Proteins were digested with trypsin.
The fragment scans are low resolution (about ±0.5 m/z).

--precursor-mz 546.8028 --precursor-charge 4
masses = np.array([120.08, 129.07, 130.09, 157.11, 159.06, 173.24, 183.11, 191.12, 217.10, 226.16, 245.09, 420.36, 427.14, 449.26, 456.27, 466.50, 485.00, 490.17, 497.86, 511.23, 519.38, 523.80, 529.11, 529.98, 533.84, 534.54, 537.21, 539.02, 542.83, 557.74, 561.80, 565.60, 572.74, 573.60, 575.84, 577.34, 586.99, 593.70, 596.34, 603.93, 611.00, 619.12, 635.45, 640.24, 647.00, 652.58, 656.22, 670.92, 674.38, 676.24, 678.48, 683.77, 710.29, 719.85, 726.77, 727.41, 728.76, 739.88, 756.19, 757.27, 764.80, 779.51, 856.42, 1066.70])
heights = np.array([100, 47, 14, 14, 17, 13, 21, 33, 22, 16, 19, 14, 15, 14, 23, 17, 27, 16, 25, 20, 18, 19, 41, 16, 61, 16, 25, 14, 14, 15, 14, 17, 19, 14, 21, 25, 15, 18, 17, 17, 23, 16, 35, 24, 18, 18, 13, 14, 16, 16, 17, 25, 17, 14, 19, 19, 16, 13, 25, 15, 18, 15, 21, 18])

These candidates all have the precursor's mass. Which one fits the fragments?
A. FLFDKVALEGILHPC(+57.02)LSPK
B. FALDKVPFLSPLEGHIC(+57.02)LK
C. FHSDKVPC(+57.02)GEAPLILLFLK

Chosen: B (FALDKVPFLSPLEGHIC(+57.02)LK).

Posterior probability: 0.99
Assigned peaks: {"y3": 420.36, "y6": 727.41, "y7": 856.42, "y9": 1066.70, "y9++": 533.84, "y10++": 577.34, "y13++": 756.19, "b6": 674.38, "y1-H2O": 129.07, "a2": 191.12, "imm F": 120.08}